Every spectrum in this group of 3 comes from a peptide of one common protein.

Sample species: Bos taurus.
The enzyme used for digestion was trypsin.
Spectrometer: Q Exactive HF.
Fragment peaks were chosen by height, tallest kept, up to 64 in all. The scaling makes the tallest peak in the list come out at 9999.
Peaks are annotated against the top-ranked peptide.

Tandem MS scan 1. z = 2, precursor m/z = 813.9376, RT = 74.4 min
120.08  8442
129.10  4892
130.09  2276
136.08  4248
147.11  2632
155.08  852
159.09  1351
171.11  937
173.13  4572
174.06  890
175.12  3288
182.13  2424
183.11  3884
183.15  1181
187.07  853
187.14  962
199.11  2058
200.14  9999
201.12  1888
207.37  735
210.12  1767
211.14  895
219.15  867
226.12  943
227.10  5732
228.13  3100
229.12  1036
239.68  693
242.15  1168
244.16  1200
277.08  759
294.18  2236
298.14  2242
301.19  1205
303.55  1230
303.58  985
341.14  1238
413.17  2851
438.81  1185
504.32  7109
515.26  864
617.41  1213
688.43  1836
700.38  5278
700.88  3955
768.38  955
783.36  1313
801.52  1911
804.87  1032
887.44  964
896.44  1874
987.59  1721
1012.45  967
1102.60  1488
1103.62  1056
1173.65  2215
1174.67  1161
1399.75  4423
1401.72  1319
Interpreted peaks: y1 +K at 147.11 | y2 +F at 294.18 | y4 +PL at 504.32 | y5 +L at 617.41 | y6 +A at 688.43 | y7 +L at 801.52 | y9 +GE at 987.59 | y10 +D at 1102.60 | y11 +A at 1173.65 | y13 +PE at 1399.75 | y13^2 at 700.38 | b2 +QV at 228.13 | y1-18 at 129.10 | y1-17 at 130.09 | b2-18 at 210.12 | a2 at 200.14 | int. LP-28 at 183.15 | int. AD at 187.07 | int. PE-28 at 199.11 | int. LP at 211.14 | int. PE at 227.10 | int. PEA at 298.14 | int. PEAD at 413.17 | imm(F) at 120.08
Match: QVPEADGELALPLFK
Certainty: very high, 99%

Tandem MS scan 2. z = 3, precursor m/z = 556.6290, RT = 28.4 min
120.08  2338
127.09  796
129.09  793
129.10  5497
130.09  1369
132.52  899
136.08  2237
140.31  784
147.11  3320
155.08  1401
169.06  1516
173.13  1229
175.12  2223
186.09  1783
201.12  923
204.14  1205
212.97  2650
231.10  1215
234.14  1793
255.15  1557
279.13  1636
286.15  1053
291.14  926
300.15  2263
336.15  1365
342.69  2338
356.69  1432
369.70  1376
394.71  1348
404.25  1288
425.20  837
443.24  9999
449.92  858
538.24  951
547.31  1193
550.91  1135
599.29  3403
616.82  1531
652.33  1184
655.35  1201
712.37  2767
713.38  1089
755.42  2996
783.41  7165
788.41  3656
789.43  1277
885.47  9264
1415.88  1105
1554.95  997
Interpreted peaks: y1 +K at 147.11 | y2 +S at 234.14 | y4 +AV at 404.25 | y8 at 788.41 | y8^2 at 394.71 | y9 +P at 885.47 | y9^2 at 443.24 | b2 +ER at 286.15 | b5 +GQQ at 599.29 | b5^2 at 300.15 | b6 +L at 712.37 | b6^2 at 356.69 | b7 +A at 783.41 | y1-18 at 129.10 | y1-17 at 130.09 | b5-18^2 at 291.14 | a7 at 755.42 | int. GQ at 186.09
Match: ERGQQLAPPTADAVSK
Certainty: very high, 99%

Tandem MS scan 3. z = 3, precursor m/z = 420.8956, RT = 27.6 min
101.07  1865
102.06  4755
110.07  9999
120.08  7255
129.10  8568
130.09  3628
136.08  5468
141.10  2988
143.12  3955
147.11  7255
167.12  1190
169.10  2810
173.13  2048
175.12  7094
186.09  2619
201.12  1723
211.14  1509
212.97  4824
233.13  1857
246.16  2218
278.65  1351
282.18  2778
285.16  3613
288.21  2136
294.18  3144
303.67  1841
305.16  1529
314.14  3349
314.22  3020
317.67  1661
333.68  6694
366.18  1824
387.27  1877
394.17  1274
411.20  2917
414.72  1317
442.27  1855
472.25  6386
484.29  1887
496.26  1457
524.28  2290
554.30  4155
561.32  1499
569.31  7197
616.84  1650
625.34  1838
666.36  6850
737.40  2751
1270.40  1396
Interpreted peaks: y1 +R at 175.12 | y2 +A at 246.16 | y4 +PE at 472.25 | y5 +P at 569.31 | y5^2 at 285.16 | y6 +P at 666.36 | y6^2 at 333.68 | y7 +A at 737.40 | b3 +AGG at 186.09 | b4 +Q at 314.14 | b5 +P at 411.20 | b6 +L at 524.28 | b5-17 at 394.17 | a2 at 101.07 | int. PLA at 282.18 | imm(E) at 102.06
Match: AGGQPLAPPPEAR
Certainty: very high, 99%

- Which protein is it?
  NADH:ubiquinone oxidoreductase subunit V3 (NDUFV3, A0A3Q1N7L1).

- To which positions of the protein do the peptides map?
  ERGQQLAPPTADAVSK (100-115), AGGQPLAPPPEAR (356-368), QVPEADGELALPLFK (375-389).

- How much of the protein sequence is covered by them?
  They cover 44 of 512 residues (9%).